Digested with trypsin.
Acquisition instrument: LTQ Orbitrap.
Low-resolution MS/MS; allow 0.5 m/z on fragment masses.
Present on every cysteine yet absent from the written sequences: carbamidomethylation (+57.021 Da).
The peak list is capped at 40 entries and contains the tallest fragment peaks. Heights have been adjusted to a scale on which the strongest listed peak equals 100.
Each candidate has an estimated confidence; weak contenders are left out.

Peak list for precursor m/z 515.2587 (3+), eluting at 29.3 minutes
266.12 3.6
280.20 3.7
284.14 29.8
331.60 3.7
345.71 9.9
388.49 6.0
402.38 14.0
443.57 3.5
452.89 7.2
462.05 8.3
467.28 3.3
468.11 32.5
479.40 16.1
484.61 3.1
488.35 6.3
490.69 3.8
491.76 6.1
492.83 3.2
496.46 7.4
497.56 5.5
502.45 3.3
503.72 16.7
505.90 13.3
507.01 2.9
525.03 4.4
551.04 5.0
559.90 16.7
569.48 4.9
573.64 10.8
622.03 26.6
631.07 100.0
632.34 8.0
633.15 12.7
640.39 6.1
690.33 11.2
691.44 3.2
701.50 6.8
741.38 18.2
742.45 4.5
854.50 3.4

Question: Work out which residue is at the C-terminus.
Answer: Lysine, written K.

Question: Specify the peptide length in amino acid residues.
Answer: It has 15 residues.

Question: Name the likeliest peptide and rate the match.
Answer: {"AAHSEGHITAGLDMK(+6.02)": "confident"}

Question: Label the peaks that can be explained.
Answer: b3 = 280.20, y2 = 284.14, b7²⁺ = 345.71, b8²⁺ = 402.38, b9²⁺ = 452.89, y13³⁺ = 468.11, b10-H2O²⁺ = 479.40, b10²⁺ = 488.35, y9²⁺ = 496.46, y10²⁺ = 525.03, y5 = 569.48, b12²⁺ = 573.64, b13-H2O²⁺ = 622.03, b13²⁺ = 631.07, y12²⁺ = 633.15, y6 = 640.39, b7 = 690.33, b7+i = 691.44, y13²⁺ = 701.50, y7 = 741.38, y7+i = 742.45, y8 = 854.50

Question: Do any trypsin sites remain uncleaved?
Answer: No missed sites.

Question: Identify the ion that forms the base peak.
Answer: You are looking at b13²⁺ at m/z 631.07, which corresponds to the first 13 residues (AAHSEGHITAGLD), charge 2+.

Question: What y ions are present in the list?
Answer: y2, y5, y6, y7, y8, y9, y10, y12 and y13.